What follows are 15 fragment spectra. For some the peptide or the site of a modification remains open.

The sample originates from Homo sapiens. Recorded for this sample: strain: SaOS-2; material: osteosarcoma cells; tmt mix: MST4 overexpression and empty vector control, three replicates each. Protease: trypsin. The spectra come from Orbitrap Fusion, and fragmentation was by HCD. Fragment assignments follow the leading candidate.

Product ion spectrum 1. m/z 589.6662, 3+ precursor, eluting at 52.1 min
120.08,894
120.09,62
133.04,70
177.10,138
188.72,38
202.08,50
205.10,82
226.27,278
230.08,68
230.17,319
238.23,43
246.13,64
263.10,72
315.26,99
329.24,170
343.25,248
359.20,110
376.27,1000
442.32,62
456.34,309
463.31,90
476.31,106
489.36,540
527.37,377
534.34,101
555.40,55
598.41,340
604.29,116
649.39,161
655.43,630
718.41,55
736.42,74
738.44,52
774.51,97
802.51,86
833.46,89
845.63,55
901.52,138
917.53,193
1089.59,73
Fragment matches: 120.08: imm(F) | 133.04: imm(C(cam)) | 177.10: int GF-28 | 202.08: int NS | 205.10: int GF | 230.08: int DN | 230.17: whole tag | 263.10: int FD | 315.26: a1 | 343.25: b1 | 376.27: y1 | 456.34: b2 | 489.36: y2 | 527.37: b3 | 598.41: b4 | 649.39: y3 | 655.43: b5 | 718.41: y4-18 | 736.42: y4 | 917.53: b7
Top hit: [+229.1629]-LLAAGFDNSC[+57.0215]IK[+229.1629]
Estimated probability: 99%
Next best: none

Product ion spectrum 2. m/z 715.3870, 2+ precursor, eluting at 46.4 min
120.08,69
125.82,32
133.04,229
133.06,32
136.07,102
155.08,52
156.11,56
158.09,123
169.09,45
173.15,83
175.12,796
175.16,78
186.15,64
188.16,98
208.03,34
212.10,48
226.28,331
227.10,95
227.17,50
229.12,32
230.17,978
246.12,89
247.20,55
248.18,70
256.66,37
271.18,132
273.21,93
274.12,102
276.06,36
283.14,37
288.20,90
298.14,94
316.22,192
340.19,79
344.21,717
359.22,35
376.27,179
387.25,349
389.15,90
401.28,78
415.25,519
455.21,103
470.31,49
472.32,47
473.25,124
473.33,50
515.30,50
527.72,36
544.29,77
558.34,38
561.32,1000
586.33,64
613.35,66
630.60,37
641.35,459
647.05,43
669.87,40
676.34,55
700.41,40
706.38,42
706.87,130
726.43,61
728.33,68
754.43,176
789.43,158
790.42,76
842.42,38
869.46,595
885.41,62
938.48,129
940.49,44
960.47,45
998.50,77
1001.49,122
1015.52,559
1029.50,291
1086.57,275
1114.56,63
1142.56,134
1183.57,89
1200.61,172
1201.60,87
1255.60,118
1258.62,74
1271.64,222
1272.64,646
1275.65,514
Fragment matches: 133.04: imm(C(cam)) | 158.09: y1-17 | 169.09: int AP | 175.12: y1 | 227.10: int PE | 227.17: int LI | 229.12: int LD | 230.17: whole tag | 246.12: int C[+57.0215]L-28 | 271.18: y2-17 | 274.12: int C[+57.0215]L | 276.06: int DC[+57.0215] | 288.20: y2 | 298.14: int APE | 316.22: a1 | 340.19: int PEL | 344.21: b1 | 387.25: a2 | 389.15: int LDC[+57.0215] | 401.28: y3 | 415.25: b2 | 455.21: int PELD | 544.29: y4-17 | 561.32: y4 | 613.35: a4 | 641.35: b4 | 676.34: y5 | 706.38: p-18^2 | 706.87: p-17^2 | 728.33: int PELDC[+57.0215]L | 754.43: b5 | 789.43: y6 | 869.46: b6 | 998.50: y8-17 | 1001.49: a7 | 1015.52: y8 | 1029.50: b7 | 1086.57: y9 | 1142.56: b8
Top hit: [+229.1629]-NAPELDC[+57.0215]LIR
Estimated probability: 99%
Next best: none

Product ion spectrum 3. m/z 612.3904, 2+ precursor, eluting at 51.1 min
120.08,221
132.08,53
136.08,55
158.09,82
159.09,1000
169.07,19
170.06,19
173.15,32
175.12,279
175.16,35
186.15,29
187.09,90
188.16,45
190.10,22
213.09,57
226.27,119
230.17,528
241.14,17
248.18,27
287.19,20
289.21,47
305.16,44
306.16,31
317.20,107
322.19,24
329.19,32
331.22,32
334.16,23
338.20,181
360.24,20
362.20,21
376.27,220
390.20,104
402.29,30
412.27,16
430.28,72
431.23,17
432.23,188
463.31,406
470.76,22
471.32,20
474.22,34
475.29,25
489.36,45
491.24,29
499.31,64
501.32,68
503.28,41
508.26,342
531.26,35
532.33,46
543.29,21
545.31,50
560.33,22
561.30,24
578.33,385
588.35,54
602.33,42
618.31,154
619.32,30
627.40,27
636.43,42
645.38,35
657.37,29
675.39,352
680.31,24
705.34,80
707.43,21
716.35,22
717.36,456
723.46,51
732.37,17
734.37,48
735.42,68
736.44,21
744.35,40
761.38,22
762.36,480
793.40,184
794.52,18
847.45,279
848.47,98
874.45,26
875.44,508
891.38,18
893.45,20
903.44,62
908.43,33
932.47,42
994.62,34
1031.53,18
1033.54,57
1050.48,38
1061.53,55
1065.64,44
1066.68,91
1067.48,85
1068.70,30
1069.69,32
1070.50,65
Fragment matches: 120.08: imm(F) | 230.17: whole tag | 289.21: a1 | 317.20: b1 | 376.27: y1 | 402.29: a2 | 412.27: b2-18 | 430.28: b2 | 489.36: y2 | 501.32: b3 | 588.35: b4 | 636.43: y3 | 723.46: y4 | 735.42: b5
Top hit: [+229.1629]-SLASFIK[+229.1629]
Estimated probability: 75%
Next best: [+229.1629]-SLASFLK[+229.1629] - 15%
I/L variants: identical fragment masses.

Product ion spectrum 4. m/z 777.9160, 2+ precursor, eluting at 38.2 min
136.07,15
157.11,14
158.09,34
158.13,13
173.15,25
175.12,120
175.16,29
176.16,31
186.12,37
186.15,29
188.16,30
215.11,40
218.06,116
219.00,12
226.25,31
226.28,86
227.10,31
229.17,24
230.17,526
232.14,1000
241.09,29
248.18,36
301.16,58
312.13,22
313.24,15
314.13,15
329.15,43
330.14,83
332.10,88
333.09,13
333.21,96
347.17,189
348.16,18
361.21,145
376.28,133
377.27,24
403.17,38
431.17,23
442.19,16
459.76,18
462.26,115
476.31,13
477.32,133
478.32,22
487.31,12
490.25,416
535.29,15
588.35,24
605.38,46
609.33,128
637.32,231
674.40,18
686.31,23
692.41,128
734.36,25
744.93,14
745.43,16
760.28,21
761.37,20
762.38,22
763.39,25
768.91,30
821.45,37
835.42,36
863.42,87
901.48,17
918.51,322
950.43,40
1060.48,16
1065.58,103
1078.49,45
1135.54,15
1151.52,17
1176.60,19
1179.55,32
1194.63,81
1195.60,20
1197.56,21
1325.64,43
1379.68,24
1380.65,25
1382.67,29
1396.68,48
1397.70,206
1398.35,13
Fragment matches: 227.10: int PE | 230.17: whole tag | 314.13: int PES | 333.21: a1 | 361.21: b1 | 376.28: y1 | 442.19: int PESQ | 459.76: y6^2 | 462.26: a2 | 477.32: y2 | 490.25: b2 | 588.35: y3-17 | 605.38: y3 | 609.33: a3 | 637.32: b3 | 674.40: y4-18 | 692.41: y4 | 734.36: b4 | 768.91: p-18^2 | 821.45: y5 | 835.42: a5 | 863.42: b5 | 901.48: y6-17 | 918.51: y6 | 950.43: b6 | 1060.48: b7-18 | 1065.58: y7 | 1078.49: b7 | 1176.60: y8-18 | 1179.55: b8 | 1194.63: y8
Top hit: [+229.1629]-MEFPESQTK[+229.1629]
Estimated probability: 99%
Next best: none

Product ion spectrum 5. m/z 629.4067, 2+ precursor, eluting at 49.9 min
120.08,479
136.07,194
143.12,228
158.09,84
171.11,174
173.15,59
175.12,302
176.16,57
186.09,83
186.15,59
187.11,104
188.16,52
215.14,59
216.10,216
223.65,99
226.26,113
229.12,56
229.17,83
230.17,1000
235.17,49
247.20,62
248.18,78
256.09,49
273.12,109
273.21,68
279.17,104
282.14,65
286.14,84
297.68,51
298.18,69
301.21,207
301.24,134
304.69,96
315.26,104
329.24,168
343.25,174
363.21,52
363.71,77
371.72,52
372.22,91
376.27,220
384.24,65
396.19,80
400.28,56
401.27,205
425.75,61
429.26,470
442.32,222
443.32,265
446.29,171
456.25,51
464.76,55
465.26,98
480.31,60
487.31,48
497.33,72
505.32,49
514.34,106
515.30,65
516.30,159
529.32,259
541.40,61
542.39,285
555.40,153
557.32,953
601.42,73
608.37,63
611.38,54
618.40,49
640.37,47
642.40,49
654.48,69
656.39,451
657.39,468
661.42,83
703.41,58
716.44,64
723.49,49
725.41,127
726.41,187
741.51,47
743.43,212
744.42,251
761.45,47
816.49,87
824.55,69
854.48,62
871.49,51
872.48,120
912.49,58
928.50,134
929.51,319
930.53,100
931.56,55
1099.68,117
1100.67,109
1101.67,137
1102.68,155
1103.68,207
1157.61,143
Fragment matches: 158.09: y1-17 | 175.12: y1 | 230.17: whole tag | 301.24: a1 | 329.24: b1 | 442.32: b2 | 555.40: b3 | 654.48: b4 | 703.41: y6 | 723.49: b5-18 | 741.51: b5 | 816.49: y7 | 824.55: b6-18
Top hit: [+229.1629]-VLLVSTLQR
Estimated probability: 90%
Next best: none

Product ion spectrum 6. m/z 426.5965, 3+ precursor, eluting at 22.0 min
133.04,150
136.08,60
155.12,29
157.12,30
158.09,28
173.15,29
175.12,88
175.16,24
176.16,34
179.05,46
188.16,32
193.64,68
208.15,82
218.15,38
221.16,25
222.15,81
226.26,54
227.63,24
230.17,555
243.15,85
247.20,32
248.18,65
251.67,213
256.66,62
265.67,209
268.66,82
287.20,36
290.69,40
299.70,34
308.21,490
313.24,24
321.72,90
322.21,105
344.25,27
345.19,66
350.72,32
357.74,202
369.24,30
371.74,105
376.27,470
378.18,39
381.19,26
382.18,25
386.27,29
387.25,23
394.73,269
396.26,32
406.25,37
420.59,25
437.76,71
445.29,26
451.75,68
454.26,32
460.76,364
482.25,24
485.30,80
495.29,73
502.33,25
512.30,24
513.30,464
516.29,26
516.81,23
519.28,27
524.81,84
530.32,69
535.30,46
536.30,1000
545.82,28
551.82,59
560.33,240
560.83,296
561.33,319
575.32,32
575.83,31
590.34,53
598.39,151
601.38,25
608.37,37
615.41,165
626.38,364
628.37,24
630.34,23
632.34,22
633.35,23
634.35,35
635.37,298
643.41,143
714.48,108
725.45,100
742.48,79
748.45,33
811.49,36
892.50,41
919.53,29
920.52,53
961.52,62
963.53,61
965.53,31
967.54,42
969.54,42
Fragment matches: 133.04: imm(C(cam)) | 193.64: b1^2 | 230.17: whole tag | 256.66: b3-18^2 | 265.67: b3^2 | 268.66: y2^2 | 322.21: b4^2 | 371.74: b5^2 | 376.27: y1 | 386.27: b1 | 420.59: p-18^3 | 437.76: y6-18^2 | 451.75: b6^2 | 502.33: a3 | 513.30: b3-17 | 519.28: y2-17 | 530.32: b3 | 536.30: y2 | 615.41: a4 | 626.38: b4-17 | 635.37: y3 | 643.41: b4 | 714.48: a5 | 725.45: b5-17 | 742.48: b5 | 748.45: y4 | 892.50: y6
Top hit: [+229.1629]-RGSIVC[+57.0215]K[+229.1629]
Estimated probability: 98%
Next best: none

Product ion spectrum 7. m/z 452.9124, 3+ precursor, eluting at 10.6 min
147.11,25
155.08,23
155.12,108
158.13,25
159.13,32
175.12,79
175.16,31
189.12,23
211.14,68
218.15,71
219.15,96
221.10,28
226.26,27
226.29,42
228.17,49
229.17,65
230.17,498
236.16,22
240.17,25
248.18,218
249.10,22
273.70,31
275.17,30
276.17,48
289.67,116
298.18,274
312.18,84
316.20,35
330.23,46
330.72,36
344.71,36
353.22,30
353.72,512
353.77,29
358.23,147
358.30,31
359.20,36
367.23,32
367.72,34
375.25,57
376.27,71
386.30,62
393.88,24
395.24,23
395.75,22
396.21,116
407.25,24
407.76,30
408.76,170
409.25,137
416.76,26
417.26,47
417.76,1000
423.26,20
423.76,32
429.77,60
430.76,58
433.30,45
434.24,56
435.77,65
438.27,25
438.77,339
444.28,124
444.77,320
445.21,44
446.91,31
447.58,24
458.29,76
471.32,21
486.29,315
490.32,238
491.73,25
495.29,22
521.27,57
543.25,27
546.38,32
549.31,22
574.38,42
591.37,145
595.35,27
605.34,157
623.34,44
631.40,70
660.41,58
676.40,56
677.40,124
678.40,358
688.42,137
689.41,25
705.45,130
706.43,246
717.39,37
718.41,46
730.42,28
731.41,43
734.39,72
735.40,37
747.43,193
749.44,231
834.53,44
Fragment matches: 230.17: whole tag | 312.18: b3^2 | 330.23: a1 | 358.23: b1 | 376.27: y1 | 446.91: p-18^3 | 458.29: a2 | 486.29: b2 | 490.32: y2 | 595.35: a3 | 605.34: y3 | 623.34: b3 | 734.39: y4
Top hit: [+229.1629]-QQHEDNK[+229.1629]
Estimated probability: 90%
Next best: none

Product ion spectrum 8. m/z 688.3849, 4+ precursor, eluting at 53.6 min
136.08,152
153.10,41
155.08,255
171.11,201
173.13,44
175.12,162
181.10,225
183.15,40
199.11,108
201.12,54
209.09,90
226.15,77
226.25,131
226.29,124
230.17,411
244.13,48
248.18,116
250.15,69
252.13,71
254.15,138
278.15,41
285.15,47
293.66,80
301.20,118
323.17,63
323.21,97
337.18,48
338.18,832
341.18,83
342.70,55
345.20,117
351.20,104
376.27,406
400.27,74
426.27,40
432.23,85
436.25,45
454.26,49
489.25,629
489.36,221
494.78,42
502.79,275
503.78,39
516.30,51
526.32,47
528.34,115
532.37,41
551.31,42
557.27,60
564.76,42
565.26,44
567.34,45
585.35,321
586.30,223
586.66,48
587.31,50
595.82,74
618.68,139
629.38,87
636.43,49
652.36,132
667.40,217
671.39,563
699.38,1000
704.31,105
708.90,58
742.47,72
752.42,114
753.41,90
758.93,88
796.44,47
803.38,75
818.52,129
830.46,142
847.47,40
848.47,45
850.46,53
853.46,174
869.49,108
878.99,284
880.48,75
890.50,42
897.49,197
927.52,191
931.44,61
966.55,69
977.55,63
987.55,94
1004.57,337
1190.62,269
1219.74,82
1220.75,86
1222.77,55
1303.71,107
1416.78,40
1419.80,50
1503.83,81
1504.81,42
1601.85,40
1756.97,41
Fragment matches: 136.08: imm(Y) | 155.08: int GP | 171.11: int LG | 173.13: int SL-28 | 175.12: y1 | 181.10: int PT-18 | 199.11: int PT | 201.12: int SL | 230.17: whole tag | 244.13: int GVS | 252.13: int PPG | 254.15: int PGV | 338.18: y2 | 341.18: int PGVS | 345.20: b1 | 351.20: int PPGV | 432.23: b2 | 454.26: y5^2 | 489.25: b3 | 502.79: y6^2 | 551.31: int PPGVSL | 586.30: b4 | 587.31: y8-17^2 | 595.82: y8^2 | 618.68: y15^3 | 652.36: y9^2 | 667.40: int PPK[+229.1629]D | 671.39: a5 | 699.38: b5 | 708.90: y10^2 | 752.42: y11^2 | 796.44: b6 | 830.46: y13^2 | 869.49: a7 | 878.99: y14^2 | 890.50: y5-17 | 897.49: b7 | 927.52: y15^2 | 987.55: y6-17 | 1004.57: y6 | 1190.62: y8 | 1303.71: y9 | 1416.78: y10 | 1503.83: y11 | 1756.97: y14
Top hit: [+229.1629]-DSGPLPTPPGVSLLGEPPK[+229.1629]DYR
Estimated probability: 99%
Next best: none

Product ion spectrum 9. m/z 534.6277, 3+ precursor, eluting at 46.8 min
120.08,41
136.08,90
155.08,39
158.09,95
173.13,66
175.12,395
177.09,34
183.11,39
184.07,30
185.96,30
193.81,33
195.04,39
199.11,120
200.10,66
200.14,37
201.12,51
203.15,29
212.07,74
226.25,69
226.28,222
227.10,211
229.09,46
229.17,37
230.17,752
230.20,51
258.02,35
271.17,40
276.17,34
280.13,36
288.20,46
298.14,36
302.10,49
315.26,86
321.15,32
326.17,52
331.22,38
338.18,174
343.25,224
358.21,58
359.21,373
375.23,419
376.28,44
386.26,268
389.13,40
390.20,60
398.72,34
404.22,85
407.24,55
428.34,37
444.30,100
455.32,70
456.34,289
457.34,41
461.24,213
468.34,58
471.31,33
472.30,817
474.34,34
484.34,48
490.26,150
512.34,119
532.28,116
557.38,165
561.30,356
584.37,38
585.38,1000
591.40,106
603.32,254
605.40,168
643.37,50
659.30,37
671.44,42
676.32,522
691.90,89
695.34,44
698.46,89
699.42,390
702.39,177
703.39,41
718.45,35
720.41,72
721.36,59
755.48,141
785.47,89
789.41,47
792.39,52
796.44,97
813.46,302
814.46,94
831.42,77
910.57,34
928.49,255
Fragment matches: 158.09: y1-17 | 173.13: int SL-28 | 175.12: y1 | 183.11: int SL-18 | 201.12: int SL | 229.09: int NN | 230.17: whole tag | 271.17: y2-17 | 288.20: y2 | 302.10: int DAD | 331.22: a1 | 358.21: y3-17 | 359.21: b1 | 375.23: y3 | 389.13: int DADS | 444.30: a2 | 472.30: b2 | 490.26: y4 | 557.38: a3 | 561.30: y5 | 585.38: b3 | 659.30: y6-17 | 676.32: y6 | 699.42: b4 | 785.47: a5 | 789.41: y7 | 796.44: b5-17 | 813.46: b5
Top hit: [+229.1629]-ELINNLDADSLR
Estimated probability: 99%
Next best: none

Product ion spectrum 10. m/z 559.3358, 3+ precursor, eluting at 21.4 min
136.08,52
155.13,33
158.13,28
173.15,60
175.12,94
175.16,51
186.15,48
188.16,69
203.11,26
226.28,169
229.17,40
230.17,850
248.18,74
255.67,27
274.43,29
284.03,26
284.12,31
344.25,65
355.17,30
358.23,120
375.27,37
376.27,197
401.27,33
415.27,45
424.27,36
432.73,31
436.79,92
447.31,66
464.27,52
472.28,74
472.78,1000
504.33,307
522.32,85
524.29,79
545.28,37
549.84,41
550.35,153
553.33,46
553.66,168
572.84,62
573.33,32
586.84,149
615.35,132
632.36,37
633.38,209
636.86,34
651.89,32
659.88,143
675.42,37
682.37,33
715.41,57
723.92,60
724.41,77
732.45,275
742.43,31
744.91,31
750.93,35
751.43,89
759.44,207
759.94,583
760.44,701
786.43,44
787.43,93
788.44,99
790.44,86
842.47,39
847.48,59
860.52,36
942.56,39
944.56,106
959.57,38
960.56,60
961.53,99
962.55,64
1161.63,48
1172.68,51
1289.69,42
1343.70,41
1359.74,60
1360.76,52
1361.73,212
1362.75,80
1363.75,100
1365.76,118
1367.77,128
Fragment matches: 230.17: whole tag | 358.23: b1 | 376.27: y1 | 415.27: b3^2 | 447.31: y2 | 464.27: b4-17^2 | 472.78: b4^2 | 504.33: y3 | 522.32: b5^2 | 553.33: p-18^3 | 553.66: p-17^3 | 586.84: b6^2 | 615.35: b7^2 | 633.38: y4 | 732.45: y5 | 847.48: y6 | 944.56: b4 | 1172.68: b6
Top hit: [+229.1629]-QK[+229.1629]NDVEGAK[+229.1629]
Estimated probability: 99%
Next best: none

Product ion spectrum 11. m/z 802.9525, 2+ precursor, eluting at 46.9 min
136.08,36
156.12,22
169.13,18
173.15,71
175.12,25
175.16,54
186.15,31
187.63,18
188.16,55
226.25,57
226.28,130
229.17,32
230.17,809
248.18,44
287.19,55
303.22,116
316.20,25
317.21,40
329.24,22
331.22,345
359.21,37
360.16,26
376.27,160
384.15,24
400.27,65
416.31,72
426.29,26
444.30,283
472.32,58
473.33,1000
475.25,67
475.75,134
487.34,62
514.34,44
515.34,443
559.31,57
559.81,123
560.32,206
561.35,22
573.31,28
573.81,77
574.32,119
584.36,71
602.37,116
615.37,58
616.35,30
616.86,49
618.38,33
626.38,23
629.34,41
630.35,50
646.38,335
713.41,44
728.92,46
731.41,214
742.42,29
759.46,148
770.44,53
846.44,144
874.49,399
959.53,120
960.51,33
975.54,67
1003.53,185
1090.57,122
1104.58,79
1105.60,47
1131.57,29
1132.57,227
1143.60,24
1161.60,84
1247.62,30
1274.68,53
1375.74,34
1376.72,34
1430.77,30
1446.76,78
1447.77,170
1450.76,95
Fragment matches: 230.17: whole tag | 303.22: a1 | 331.22: b1 | 360.16: int MLD | 376.27: y1 | 416.31: a2 | 426.29: b2-18 | 444.30: b2 | 473.33: y2 | 487.34: a3 | 515.34: b3 | 584.36: y3-18 | 602.37: y3 | 618.38: a4 | 646.38: b4 | 713.41: y4-18 | 731.41: y4 | 759.46: b5 | 846.44: y5 | 874.49: b6 | 959.53: y6 | 975.54: a7 | 1003.53: b7 | 1090.57: y7 | 1104.58: a8 | 1132.57: b8 | 1143.60: y8-18 | 1161.60: y8 | 1274.68: y9
Top hit: [+229.1629]-TLAMLDEEPK[+229.1629]
Estimated probability: 99%
Next best: none

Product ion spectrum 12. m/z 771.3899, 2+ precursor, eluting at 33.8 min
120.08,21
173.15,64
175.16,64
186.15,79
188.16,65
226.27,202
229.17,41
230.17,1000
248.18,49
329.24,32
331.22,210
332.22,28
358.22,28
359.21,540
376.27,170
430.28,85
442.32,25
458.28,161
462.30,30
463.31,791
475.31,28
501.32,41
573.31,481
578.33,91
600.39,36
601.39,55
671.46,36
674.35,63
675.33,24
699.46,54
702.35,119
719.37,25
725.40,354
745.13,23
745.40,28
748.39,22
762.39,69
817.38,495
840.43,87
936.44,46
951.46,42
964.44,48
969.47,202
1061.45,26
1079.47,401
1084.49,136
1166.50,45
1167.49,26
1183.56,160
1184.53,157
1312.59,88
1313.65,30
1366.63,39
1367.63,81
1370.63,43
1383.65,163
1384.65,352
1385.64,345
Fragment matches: 120.08: imm(F) | 230.17: whole tag | 331.22: a1 | 359.21: b1 | 376.27: y1 | 430.28: a2 | 458.28: b2 | 463.31: y2 | 573.31: b3 | 578.33: y3 | 702.35: b4 | 725.40: y4 | 762.39: p-18^2 | 817.38: b5 | 840.43: y5 | 951.46: y6-18 | 964.44: b6 | 969.47: y6 | 1079.47: b7 | 1084.49: y7 | 1166.50: b8 | 1183.56: y8
Top hit: [+229.1629]-EVDEDFDSK[+229.1629]
Estimated probability: 99%
Next best: none

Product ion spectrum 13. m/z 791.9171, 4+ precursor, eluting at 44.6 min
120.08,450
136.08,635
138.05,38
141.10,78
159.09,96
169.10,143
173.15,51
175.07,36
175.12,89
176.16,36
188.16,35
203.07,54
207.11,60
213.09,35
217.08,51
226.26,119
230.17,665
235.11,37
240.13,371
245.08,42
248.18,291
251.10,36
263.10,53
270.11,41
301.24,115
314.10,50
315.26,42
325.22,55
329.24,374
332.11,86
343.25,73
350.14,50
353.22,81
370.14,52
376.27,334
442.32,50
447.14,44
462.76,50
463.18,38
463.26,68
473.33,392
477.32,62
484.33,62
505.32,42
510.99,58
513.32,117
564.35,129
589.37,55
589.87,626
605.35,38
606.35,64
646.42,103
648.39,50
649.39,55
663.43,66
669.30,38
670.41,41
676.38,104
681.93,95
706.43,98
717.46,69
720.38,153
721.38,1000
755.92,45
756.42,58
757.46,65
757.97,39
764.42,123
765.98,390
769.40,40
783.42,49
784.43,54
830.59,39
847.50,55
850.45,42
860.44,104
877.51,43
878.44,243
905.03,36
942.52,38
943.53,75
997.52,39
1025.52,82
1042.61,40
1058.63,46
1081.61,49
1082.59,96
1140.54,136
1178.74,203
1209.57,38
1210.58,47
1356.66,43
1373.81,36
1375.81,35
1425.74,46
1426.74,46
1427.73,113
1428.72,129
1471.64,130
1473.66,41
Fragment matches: 120.08: imm(F) | 136.08: imm(Y) | 141.10: int PA-28 | 169.10: int PA | 175.07: int DS-28 | 203.07: int DS | 207.11: int SF-28 | 217.08: int SE | 230.17: whole tag | 235.11: int SF | 240.13: int PAA | 245.08: int ED | 251.10: int SY | 263.10: int FD | 301.24: a1 | 314.10: int DSE-18 | 329.24: b1 | 332.11: int DSE | 350.14: int DSF | 353.22: int PAAL | 376.27: y1 | 463.18: int PSYD | 473.33: y2 | 484.33: y4^2 | 510.99: y10^3 | 513.32: b3 | 589.87: y6^2 | 646.42: y7^2 | 648.39: a4 | 676.38: b4 | 681.93: y8^2 | 717.46: y9^2 | 757.46: y10-17^2 | 765.98: y10^2 | 830.59: y3 | 847.50: y11^2 | 850.45: a6 | 860.44: b6-18 | 878.44: b6 | 905.03: y12^2 | 997.52: a7 | 1025.52: b7 | 1140.54: b8 | 1178.74: y6 | 1209.57: b9-18 | 1210.58: b9-18 iso1 | 1471.64: b11
Top hit: [+229.1629]-VPSYDSFDSEDYPAALPNHK[+229.1629]PK[+229.1629]
Estimated probability: 99%
Next best: none

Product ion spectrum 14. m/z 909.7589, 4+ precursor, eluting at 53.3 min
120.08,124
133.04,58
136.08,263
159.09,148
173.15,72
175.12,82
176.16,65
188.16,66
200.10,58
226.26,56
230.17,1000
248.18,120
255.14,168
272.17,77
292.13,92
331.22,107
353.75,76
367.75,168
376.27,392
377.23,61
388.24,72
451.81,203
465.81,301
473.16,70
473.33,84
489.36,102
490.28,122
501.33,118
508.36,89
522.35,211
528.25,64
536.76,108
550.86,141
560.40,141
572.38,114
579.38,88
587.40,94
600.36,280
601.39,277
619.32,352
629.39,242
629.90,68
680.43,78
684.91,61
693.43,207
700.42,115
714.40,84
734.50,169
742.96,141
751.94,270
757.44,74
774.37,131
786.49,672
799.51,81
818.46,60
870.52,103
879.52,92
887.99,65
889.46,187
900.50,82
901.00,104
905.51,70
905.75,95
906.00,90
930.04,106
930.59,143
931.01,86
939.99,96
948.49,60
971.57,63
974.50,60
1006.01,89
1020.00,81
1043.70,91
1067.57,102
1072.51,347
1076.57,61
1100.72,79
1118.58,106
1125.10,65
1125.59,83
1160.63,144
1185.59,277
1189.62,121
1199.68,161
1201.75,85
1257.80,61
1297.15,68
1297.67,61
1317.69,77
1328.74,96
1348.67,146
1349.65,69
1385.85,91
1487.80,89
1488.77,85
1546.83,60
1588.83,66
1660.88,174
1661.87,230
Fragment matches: 120.08: imm(F) | 133.04: imm(C(cam)) | 159.09: imm(W) | 230.17: whole tag | 367.75: b2^2 | 376.27: y1 | 465.81: b4^2 | 489.36: y2 | 522.35: b5^2 | 550.86: b6^2 | 560.40: y3 | 572.38: y6^2 | 601.39: b7^2 | 684.91: y8-17^2 | 693.43: y8^2 | 734.50: b2 | 742.96: y9^2 | 751.94: b9^2 | 786.49: y5 | 799.51: y10^2 | 870.52: y11-18^2 | 879.52: y11^2 | 889.46: b11^2 | 905.51: p-17^4 | 905.75: p-17^4 iso1 | 906.00: p-17^4 iso2 | 930.04: y12^2 | 939.99: b12^2 | 1020.00: b13^2 | 1043.70: b5 | 1067.57: y14^2 | 1100.72: b6 | 1257.80: y7 | 1297.15: y18^2 | 1385.85: y8
Top hit: [+229.1629]-FK[+229.1629]PVIGTWDC[+57.0215]DTC[+57.0215]LVQNK[+229.1629]PEAIK[+229.1629]
Estimated probability: 99%
Next best: none

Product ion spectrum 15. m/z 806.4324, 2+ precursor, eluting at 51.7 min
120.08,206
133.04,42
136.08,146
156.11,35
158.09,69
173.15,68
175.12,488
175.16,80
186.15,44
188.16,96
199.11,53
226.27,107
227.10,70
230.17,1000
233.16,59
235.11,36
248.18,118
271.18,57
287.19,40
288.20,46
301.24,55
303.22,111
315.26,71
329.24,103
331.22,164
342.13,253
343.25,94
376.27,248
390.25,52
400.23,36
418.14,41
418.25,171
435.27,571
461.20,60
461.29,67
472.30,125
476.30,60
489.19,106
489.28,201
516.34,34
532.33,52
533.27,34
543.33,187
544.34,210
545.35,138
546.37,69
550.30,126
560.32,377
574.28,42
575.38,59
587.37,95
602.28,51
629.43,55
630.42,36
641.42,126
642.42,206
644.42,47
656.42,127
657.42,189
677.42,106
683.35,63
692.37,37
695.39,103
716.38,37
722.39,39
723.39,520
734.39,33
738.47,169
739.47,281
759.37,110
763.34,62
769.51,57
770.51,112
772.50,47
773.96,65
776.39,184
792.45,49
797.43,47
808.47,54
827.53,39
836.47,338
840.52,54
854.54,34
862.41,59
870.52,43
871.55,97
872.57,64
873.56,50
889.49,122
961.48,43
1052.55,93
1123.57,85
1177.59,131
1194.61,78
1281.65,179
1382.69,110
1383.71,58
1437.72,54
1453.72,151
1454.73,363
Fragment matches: 120.08: imm(F) | 136.08: imm(Y) | 158.09: y1-17 | 175.12: y1 | 230.17: whole tag | 271.18: y2-17 | 288.20: y2 | 303.22: a1 | 331.22: b1 | 342.13: int PED | 390.25: a2 | 400.23: b2-18 | 418.25: b2 | 435.27: y3 | 461.29: a3 | 489.19: int PEDF | 489.28: b3 | 533.27: y4-17 | 550.30: y4 | 560.32: b4 | 602.28: int PEDFI | 695.39: a5 | 723.39: b5 | 759.37: y6-17 | 776.39: y6 | 797.43: p-18^2 | 808.47: a6 | 836.47: b6 | 1052.55: y8 | 1123.57: y9 | 1177.59: b9 | 1194.61: y10 | 1281.65: y11
Top hit: [+229.1629]-TSAAYLPEDFIR
Estimated probability: 99%
Next best: none